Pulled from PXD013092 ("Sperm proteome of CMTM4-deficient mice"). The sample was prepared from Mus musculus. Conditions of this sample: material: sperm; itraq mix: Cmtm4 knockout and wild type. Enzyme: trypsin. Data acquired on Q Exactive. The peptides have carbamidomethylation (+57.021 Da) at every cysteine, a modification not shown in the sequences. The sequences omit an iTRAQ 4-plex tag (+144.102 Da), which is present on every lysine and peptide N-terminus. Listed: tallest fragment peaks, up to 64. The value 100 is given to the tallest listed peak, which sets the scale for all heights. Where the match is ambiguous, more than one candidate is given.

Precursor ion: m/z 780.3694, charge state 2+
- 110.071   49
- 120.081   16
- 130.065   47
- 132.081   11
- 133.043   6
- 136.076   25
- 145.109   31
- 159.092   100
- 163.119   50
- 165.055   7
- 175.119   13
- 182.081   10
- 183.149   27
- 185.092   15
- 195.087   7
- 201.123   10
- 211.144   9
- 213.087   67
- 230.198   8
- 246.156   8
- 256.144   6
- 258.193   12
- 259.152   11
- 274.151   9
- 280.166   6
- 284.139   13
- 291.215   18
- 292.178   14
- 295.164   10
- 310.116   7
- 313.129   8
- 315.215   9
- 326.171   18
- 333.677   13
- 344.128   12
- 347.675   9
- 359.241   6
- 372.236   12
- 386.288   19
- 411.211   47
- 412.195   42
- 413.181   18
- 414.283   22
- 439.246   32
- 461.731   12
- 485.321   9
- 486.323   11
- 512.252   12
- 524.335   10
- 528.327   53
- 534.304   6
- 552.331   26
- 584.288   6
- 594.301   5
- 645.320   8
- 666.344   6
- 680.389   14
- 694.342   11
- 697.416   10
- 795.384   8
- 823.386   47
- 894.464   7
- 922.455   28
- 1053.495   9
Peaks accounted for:
* 182.081 = y_1 +Y
* 295.164 = y_2 +L
* 274.151 = b_1 +E
* 411.211 = b_2 +H
* 694.342 = b_4 +PW
* 823.386 = b_5 +E
* 412.195 = b_5++
* 922.455 = b_6 +V
* 461.731 = b_6++
* 1053.495 = b_7 +M
* 246.156 = a_1
* 666.344 = a_4
* 894.464 = a_6
* 326.171 = int. PDL
* 344.128 = int. MPD
* 413.181 = int. PWE
* 512.252 = int. PWEV
* 110.071 = H immonium
* 136.076 = Y immonium
* 159.092 = W immonium
* 145.109 = tag ion
Likeliest peptide: EHPWEVMPDLY
Match confidence: 0.99
Matched intensity: 43%
Backbone bonds with an ion: 8 of 10
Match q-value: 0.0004
Protein's organism: Mus musculus
Cleavage: one end was not made by the enzyme